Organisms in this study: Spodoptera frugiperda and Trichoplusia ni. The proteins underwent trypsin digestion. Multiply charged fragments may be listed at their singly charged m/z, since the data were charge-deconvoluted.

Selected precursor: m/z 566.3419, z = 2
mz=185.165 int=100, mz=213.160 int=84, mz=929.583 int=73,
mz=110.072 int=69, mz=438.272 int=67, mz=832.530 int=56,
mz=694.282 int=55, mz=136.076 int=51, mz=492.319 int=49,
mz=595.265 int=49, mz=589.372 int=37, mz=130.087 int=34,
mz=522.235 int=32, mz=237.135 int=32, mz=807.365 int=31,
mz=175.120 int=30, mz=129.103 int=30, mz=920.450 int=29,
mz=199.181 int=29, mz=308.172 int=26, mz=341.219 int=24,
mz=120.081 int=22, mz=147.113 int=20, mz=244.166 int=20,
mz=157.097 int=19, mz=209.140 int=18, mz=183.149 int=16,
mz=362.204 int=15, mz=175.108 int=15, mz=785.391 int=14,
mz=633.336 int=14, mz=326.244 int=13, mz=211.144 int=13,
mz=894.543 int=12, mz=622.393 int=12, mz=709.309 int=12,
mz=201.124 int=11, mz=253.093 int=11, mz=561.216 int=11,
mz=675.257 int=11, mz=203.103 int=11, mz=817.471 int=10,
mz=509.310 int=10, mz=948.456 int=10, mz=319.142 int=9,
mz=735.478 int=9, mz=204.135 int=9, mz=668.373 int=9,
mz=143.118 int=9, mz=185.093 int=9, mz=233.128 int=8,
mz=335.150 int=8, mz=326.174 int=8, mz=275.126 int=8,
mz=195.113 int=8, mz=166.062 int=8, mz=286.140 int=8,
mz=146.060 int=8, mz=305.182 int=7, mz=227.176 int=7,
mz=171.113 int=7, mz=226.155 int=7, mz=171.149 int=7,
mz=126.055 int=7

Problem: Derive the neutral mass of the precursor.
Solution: The expression (m/z − 1.00728) × 2 evaluates to 1130.669 Da.

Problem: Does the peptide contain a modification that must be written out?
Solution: No, none.

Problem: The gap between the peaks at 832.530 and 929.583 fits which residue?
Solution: For a gap of 97.053, the match is proline (P), with residue mass 97.053.

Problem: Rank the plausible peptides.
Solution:
#1 TTPPLLAPPPK (prob. 99%)

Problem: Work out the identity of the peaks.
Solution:
147.113	y1
244.166	y2
341.219	y3
438.272	y4
509.310	y5
622.393	y6
735.478	y7
832.530	y8
929.583	y9
203.103	b2
129.103	y1-H2O
130.087	y1-NH3
226.155	y2-H2O
185.093	b2-H2O
175.108	a2
492.319	internal PPLLA
589.372	internal PPLLAP